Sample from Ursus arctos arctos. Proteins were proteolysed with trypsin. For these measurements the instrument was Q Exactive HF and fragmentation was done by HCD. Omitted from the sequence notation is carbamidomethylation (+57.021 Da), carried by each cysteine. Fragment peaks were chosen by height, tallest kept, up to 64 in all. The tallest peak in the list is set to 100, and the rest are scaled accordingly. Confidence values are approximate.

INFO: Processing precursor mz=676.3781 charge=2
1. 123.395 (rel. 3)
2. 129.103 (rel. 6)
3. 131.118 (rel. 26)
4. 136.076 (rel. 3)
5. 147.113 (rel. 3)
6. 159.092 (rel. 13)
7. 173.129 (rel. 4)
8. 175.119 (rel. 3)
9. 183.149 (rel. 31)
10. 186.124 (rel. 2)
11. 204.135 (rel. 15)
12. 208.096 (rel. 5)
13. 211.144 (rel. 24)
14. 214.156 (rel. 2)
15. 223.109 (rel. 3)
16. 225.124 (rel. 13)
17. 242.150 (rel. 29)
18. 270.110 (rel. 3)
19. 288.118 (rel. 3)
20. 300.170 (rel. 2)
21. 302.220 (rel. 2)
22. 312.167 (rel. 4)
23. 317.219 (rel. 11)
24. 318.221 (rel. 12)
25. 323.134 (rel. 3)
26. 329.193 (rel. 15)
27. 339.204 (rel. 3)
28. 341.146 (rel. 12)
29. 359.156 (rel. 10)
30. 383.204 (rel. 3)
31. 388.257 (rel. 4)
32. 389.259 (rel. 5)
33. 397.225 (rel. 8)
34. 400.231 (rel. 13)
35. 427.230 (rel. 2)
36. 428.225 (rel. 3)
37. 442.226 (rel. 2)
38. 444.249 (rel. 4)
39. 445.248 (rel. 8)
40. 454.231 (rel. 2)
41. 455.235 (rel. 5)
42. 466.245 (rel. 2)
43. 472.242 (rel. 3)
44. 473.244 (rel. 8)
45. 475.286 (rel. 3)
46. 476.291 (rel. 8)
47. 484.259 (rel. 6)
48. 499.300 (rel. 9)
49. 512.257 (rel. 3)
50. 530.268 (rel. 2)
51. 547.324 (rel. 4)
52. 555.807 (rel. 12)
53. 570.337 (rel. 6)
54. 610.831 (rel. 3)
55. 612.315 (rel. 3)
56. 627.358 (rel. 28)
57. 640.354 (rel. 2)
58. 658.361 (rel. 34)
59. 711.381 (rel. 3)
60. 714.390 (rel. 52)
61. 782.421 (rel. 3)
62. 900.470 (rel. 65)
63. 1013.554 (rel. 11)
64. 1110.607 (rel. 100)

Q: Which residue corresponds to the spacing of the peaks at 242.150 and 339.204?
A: Gap of 97.054 observed, consistent with residue mass 97.053 for proline (P).

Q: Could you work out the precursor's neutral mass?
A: Result 1350.742 Da; calc: (m/z − 1.00728) × 2.

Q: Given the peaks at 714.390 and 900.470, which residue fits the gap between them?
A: Peak-to-peak difference 186.080; matches tryptophan (W), residue mass 186.079.

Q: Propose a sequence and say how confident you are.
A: LQPLWSGAVAPGR, confident, 99%

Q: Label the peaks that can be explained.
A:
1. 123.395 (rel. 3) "?"
2. 129.103 (rel. 6) "?"
3. 131.118 (rel. 26) "?"
4. 136.076 (rel. 3) "?"
5. 147.113 (rel. 3) "?"
6. 159.092 (rel. 13) "immonium W"
7. 173.129 (rel. 4) "?"
8. 175.119 (rel. 3) "y1"
9. 183.149 (rel. 31) "internal PL-CO"
10. 186.124 (rel. 2) "?"
11. 204.135 (rel. 15) "?"
12. 208.096 (rel. 5) "?"
13. 211.144 (rel. 24) "internal PL"
14. 214.156 (rel. 2) "a2"
15. 223.109 (rel. 3) "?"
16. 225.124 (rel. 13) "b2-NH3"
17. 242.150 (rel. 29) "b2"
18. 270.110 (rel. 3) "?"
19. 288.118 (rel. 3) "?"
20. 300.170 (rel. 2) "internal LW"
21. 302.220 (rel. 2) "?"
22. 312.167 (rel. 4) "y3-NH3"
23. 317.219 (rel. 11) "?"
24. 318.221 (rel. 12) "?"
25. 323.134 (rel. 3) "?"
26. 329.193 (rel. 15) "y3"
27. 339.204 (rel. 3) "b3"
28. 341.146 (rel. 12) "?"
29. 359.156 (rel. 10) "?"
30. 383.204 (rel. 3) "y4-NH3"
31. 388.257 (rel. 4) "?"
32. 389.259 (rel. 5) "?"
33. 397.225 (rel. 8) "internal PLW"
34. 400.231 (rel. 13) "y4"
35. 427.230 (rel. 2) "?"
36. 428.225 (rel. 3) "?"
37. 442.226 (rel. 2) "y9-NH3 2+"
38. 444.249 (rel. 4) "?"
39. 445.248 (rel. 8) "?"
40. 454.231 (rel. 2) "?"
41. 455.235 (rel. 5) "?"
42. 466.245 (rel. 2) "?"
43. 472.242 (rel. 3) "?"
44. 473.244 (rel. 8) "?"
45. 475.286 (rel. 3) "?"
46. 476.291 (rel. 8) "?"
47. 484.259 (rel. 6) "internal PLWS"
48. 499.300 (rel. 9) "y5"
49. 512.257 (rel. 3) "?"
50. 530.268 (rel. 2) "?"
51. 547.324 (rel. 4) "?"
52. 555.807 (rel. 12) "y11 2+"
53. 570.337 (rel. 6) "y6"
54. 610.831 (rel. 3) "y12-H2O 2+"
55. 612.315 (rel. 3) "internal PLWSGA"
56. 627.358 (rel. 28) "y7"
57. 640.354 (rel. 2) "?"
58. 658.361 (rel. 34) "?"
59. 711.381 (rel. 3) "?"
60. 714.390 (rel. 52) "y8"
61. 782.421 (rel. 3) "b7"
62. 900.470 (rel. 65) "y9"
63. 1013.554 (rel. 11) "y10"
64. 1110.607 (rel. 100) "y11"

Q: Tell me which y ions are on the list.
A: y1, y3, y4, y5, y6, y7, y8, y9, y10 and y11.

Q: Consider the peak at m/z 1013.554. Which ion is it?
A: m/z 1013.554 represents y10, namely the last 10 residues (LWSGAVAPGR), charge 1+.

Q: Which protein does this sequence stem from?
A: Alpha-1-B glycoprotein (A1BG, A0A452RZ81, Ursus americanus), residues 471 to 483; number of other genes with the same peptide: 1.

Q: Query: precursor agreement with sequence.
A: The expected m/z is 676.3777, making the error +0.6 ppm.